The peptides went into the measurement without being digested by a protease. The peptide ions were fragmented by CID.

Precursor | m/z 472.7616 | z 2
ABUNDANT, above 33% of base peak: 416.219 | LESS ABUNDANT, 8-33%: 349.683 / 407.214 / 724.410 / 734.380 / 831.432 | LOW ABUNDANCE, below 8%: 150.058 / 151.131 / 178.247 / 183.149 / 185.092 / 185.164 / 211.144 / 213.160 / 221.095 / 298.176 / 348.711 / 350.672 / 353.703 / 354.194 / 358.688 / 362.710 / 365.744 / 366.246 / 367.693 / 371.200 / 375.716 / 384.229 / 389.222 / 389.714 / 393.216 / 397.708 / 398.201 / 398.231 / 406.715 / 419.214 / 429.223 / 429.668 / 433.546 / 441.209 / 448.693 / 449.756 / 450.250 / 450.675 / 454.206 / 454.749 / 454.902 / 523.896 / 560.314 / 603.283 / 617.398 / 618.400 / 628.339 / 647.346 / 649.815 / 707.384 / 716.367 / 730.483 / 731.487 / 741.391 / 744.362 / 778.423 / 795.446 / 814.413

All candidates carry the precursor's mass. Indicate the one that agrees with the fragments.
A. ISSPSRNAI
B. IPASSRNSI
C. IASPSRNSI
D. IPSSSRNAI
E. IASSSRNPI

The answer is D. Count the b and y ions that match: 5 for A, 6 for B, 3 for C, 10 for D and 5 for E.

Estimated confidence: 99%
Interpreted peaks: {"y8^2": 416.219, "y7": 734.380, "b8^2": 407.214, "y8": 831.432, "b2": 211.144, "y7-H2O": 716.367, "y6": 647.346, "y5": 560.314, "a2": 183.149, "y7-H2O^2": 358.688, "int. SRNA": 429.223, "b3": 298.176, "y8-NH3": 814.413, "y7^2": 367.693, "int. PS": 185.092, "b6": 628.339}